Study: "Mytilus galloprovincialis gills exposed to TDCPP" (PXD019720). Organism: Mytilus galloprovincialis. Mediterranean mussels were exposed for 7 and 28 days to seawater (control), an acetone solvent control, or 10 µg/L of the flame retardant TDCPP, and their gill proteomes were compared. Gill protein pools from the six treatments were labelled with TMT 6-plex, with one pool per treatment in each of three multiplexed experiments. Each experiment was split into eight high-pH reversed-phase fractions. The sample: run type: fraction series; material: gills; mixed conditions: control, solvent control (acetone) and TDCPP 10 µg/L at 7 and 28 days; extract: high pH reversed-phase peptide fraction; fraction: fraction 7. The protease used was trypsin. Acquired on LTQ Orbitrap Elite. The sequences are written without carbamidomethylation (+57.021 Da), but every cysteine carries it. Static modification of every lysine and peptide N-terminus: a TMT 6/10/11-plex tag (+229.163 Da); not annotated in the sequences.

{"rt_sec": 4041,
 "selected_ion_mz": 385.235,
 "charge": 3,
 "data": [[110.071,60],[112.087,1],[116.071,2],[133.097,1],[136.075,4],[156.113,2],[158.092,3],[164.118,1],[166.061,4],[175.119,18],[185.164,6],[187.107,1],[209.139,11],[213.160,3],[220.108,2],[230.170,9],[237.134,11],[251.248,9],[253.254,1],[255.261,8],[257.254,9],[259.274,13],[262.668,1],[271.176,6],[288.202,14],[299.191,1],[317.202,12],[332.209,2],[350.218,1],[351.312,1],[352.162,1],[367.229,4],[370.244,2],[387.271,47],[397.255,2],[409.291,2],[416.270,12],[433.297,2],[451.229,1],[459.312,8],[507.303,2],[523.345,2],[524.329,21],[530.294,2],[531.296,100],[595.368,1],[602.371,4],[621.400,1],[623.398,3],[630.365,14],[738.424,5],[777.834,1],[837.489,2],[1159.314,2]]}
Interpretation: SIEAHIVR
ID confidence: moderate, 80%
Alternatives: SIEAHVIR (very weak, 20%)
Two adjacent residues could be the other way round.
Observed mass: 1152.683 Da
Explained peaks (best match): imm(H) at 110.071, imm(R-17) at 112.087, y1-17 at 158.092, y1 at 175.119, tag ion at 230.170, y4(2+) at 262.668, b1 at 317.202, int. HIV at 350.218, y3-17 at 370.244, y3 at 387.271, int. IEAH at 451.229, y4-17 at 507.303, y4 at 524.329, y5 at 595.368, a4 at 602.371, b4 at 630.365, y7 at 837.489